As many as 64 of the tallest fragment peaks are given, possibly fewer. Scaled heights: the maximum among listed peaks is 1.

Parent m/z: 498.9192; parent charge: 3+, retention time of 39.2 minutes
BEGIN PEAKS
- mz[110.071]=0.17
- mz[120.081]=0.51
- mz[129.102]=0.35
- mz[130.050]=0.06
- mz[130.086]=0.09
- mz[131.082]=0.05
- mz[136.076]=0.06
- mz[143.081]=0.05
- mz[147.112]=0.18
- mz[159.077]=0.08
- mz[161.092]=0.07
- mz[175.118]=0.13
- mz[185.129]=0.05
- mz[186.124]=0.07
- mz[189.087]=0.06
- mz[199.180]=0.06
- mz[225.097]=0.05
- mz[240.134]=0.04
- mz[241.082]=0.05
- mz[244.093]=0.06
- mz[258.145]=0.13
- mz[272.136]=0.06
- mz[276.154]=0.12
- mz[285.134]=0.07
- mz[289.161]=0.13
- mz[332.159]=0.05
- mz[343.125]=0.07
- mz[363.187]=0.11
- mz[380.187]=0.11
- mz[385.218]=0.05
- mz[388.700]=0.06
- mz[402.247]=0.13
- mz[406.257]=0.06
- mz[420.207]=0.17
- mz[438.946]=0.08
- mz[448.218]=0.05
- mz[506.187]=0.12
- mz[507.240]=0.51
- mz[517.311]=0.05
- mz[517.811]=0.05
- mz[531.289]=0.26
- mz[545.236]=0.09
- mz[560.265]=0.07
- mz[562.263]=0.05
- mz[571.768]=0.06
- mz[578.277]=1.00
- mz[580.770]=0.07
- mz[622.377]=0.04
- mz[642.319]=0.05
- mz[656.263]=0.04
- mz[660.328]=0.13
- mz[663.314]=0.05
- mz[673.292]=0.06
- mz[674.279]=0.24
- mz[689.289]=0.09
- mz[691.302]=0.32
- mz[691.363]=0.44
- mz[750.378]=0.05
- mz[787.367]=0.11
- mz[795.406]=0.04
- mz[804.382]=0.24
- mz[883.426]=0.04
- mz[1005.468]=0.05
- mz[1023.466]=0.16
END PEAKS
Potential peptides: {"GKDFNELLASGSEK": 0.50, "GKDFNELIASGSEK": 0.50}
Precursor neutral mass: 1493.736 Da
Annotation for the leading candidate: imm(F) = 120.081 | y1-H2O = 129.102 | y1-NH3 = 130.086 | int AS-CO = 131.082 | y1 = 147.112 | int AS = 159.077 | int LA = 185.129 | b2 = 186.124 | int NE = 244.093 | y2-H2O = 258.145 | y2 = 276.154 | y3 = 363.187 | y4 = 420.207 | b4 = 448.218 | int DFNE = 506.187 | y5 = 507.240 | b5-NH3 = 545.236 | y6-H2O = 560.265 | b5 = 562.263 | y6 = 578.277 | b6-H2O = 673.292 | b6-NH3 = 674.279 | b6 = 691.302 | y7 = 691.363 | b7-NH3 = 787.367 | b7 = 804.382

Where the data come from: Conditions of this sample: organism: Glycine max; material: soybean protein isolate; extract: alkaline extraction, acid precipitation, soluble at pH 7.2, ultrafiltration 3 kDa. For digestion, trypsin was used. The fragmentation method was HCD, and the measurements were made on Orbitrap Exploris 480.